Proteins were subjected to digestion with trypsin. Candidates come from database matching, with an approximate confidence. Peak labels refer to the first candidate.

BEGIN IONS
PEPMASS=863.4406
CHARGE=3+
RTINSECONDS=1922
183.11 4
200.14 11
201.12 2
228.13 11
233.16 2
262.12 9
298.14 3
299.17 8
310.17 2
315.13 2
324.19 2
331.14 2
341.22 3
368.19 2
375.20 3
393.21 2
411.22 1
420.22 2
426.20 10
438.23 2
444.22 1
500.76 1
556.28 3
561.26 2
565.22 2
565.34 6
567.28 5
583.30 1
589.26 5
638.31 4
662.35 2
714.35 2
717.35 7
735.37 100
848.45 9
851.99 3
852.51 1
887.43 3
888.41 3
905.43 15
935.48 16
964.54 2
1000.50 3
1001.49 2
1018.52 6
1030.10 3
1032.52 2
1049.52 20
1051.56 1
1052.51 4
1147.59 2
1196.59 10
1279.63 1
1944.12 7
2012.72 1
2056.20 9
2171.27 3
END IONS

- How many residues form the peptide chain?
  Peptide length = 22 residues.

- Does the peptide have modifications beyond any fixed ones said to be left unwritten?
  No modifications to list.

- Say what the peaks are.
  y2: 310.17
y3: 438.23
y4: 567.28
y5: 638.31
y6: 735.37
y6(2+): 368.19
y7: 848.45
y8: 935.48
y9: 1049.52
y10: 1196.59
b2: 228.13
b3: 341.22
b6: 662.35
b8: 905.43
b9: 1018.52
b11: 1279.63
y3-18: 420.22
y6-18: 717.35
b3-17: 324.19
b4-17: 411.22
b8-18: 887.43
b8-17: 888.41
b9-18: 1000.50
b9-17: 1001.49
b10-18: 1147.59
a2: 200.14
int(IS-18): 183.11
int(IS): 201.12
int(FN): 262.12
int(PAE): 298.14
int(AQD): 315.13
int(IFN): 375.20
int(PAEQ): 426.20
int(PAEQY): 589.26

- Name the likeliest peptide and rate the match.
  * QVISYAQDIFNLFNSIPAEQYK	99%